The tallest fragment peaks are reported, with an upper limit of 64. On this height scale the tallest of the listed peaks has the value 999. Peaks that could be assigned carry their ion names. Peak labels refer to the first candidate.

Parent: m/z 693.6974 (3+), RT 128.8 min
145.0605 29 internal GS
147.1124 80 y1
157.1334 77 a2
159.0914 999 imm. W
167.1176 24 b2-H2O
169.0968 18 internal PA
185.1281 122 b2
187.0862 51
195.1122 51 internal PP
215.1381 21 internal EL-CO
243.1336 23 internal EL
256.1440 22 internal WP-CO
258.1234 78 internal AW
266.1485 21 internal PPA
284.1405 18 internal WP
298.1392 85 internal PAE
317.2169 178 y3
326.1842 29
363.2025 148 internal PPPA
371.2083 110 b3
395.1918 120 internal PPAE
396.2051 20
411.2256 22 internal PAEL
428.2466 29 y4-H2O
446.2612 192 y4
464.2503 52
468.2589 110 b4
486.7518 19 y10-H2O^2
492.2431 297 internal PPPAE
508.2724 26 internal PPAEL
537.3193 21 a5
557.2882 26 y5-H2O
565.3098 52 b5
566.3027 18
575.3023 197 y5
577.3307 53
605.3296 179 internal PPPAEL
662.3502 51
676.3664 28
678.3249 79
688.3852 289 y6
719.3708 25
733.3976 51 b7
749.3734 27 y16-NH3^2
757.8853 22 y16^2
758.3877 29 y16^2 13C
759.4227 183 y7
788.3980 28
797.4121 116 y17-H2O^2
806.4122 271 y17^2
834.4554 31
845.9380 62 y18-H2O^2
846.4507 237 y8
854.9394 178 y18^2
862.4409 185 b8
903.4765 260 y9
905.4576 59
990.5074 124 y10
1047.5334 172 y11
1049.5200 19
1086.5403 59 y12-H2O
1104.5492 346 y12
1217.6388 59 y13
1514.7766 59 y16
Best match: IAWPPPAELGGSGSALEEGIK
Reliability: 0.99
Not ruled out: nothing close
Formula: C94H147N23O30
Taxon: Mus musculus
Observed mass: 2078.070 Da
Stretches of unproven order: I1-A2, P6-A7, G19-I20

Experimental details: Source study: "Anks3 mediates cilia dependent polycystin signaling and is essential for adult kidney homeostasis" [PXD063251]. The sample material stems from Mus musculus. Sample conditions: strain: Pkd1 flox/flox; Pax8rtTA; TetOCre; material: primary kidney cell culture; extract: anti-Anks3 immunoprecipitate, 75 kDa gel band. Proteolytic enzyme: trypsin. Acquisition was done on Q Exactive Plus.